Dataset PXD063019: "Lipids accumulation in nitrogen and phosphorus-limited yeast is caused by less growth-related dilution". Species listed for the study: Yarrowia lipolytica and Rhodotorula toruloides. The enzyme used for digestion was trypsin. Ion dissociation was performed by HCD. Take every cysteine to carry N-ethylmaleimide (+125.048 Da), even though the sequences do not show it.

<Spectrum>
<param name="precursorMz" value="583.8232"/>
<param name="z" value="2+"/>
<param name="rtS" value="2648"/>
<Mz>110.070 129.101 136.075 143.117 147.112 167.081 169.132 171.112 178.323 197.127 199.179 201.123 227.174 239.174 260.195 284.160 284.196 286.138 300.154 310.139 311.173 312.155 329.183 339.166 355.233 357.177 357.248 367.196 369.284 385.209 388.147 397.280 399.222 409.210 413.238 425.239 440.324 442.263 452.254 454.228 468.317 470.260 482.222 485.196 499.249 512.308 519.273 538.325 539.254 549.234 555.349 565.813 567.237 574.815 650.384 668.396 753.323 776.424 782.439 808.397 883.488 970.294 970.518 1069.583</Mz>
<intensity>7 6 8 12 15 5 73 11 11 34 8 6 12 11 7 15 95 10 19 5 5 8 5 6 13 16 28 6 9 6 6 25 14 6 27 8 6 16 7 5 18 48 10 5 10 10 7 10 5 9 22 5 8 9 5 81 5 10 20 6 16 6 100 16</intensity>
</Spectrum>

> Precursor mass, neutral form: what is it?
1165.632 Da, where the mass equals 2 times (m/z − 1.00728).

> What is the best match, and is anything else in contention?
PVSTNPPDVLK
Estimated probability: 0.99

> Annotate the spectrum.
147.112 y_1, 260.195 y_2, 668.396 y_6, 782.439 y_7, 883.488 y_8, 970.518 y_9, 1069.583 y_10, 197.127 b_2, 284.160 b_3, 385.209 b_4, 499.249 b_5, 129.101 y_1-H2O, 650.384 y_6-H2O, 367.196 b_4-H2O, 482.222 b_5-NH3, 169.132 a_2, 574.815 parent-H2O 2+, 310.139 internal-PPD, 312.155 internal-PDV, 409.210 internal-PPDV, 425.239 internal-PDVL

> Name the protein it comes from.
1,4-alpha-glucan-branching enzyme (FGENESH: predicted gene_2.602, A0A0K3CA92, Rhodotorula toruloides), residues 3 to 13.

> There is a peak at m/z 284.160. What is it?
Assignment for m/z 284.160: b_3, i.e. the first 3 residues (PVS), charge 1+.